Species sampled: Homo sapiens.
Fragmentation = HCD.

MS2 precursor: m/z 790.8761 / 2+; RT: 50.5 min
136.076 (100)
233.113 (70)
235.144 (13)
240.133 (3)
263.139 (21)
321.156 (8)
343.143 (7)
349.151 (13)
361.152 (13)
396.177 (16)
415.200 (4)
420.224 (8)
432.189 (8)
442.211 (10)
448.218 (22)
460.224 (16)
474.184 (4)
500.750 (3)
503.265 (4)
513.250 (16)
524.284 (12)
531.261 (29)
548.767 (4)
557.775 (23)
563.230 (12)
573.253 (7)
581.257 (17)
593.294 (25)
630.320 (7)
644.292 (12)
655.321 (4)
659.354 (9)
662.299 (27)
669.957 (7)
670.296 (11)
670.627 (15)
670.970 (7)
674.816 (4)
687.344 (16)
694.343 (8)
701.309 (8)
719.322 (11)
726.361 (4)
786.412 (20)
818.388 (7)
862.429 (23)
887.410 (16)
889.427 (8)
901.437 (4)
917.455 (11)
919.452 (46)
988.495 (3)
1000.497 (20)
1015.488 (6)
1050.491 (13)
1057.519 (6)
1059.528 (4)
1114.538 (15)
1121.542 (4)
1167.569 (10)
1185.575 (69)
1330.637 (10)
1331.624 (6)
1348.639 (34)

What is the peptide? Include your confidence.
{"VASMAAMGPALGGAYVD": "99%"}

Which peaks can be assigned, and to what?
136.08 = immonium Y | 233.11 = y2 | 235.14 = internal YV-CO | 240.13 = b3-H2O | 263.14 = internal YV | 349.15 = internal GGAY | 361.15 = internal ASMA | 396.18 = y3 | 442.21 = b5-H2O | 460.22 = b5 | 503.27 = a6 | 513.25 = b6-H2O | 531.26 = b6 | 581.26 = y6 | 644.29 = b7-H2O | 662.30 = b7 | 694.34 = y7 | 701.31 = b8-H2O | 719.32 = b8 | 862.43 = y9 | 887.41 = b10 | 901.44 = y10-H2O | 919.45 = y10 | 1000.50 = b11 | 1050.49 = y11 | 1057.52 = b12 | 1114.54 = b13 | 1167.57 = b14-H2O | 1185.58 = b14 | 1330.64 = b15-H2O | 1348.64 = b15